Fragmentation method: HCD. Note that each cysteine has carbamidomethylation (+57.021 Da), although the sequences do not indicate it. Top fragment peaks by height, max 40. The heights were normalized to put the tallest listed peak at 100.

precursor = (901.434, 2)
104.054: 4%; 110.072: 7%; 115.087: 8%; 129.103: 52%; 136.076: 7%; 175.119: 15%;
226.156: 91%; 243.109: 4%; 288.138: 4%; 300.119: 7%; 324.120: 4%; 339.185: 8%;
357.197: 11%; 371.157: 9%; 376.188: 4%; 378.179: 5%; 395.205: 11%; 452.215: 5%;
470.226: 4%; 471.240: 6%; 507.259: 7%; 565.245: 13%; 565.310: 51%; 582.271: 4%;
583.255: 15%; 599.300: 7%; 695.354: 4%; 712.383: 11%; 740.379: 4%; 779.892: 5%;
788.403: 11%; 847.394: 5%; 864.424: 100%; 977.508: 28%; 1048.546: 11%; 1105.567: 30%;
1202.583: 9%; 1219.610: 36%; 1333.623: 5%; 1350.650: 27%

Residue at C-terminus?
Arginine [R].

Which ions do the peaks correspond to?
immonium M 104.054
immonium Y 136.076
y1 175.119
int. PK 226.156
int. NGA 243.109
int. PSD 300.119
b3 324.120
int. PKM 357.197
int. PSDA 371.157
y3-NH3 378.179
y3 395.205
b4 452.215
int. PSDAV 470.226
int. PKMN 471.240
b5-H2O 565.245
y5 565.310
b5 583.255
int. PKMNGA 599.300
y15-NH3 2+ 779.892
y15 2+ 788.403
y8-NH3 847.394
y8 864.424
y9 977.508
y10 1048.546
y11 1105.567
y12-NH3 1202.583
y12 1219.610
y13-NH3 1333.623
y13 1350.650

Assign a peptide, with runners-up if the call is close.
[-17.0265]-QDPKMNGALPSDAVGYR, confident

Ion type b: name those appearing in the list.
b3, b4 and b5.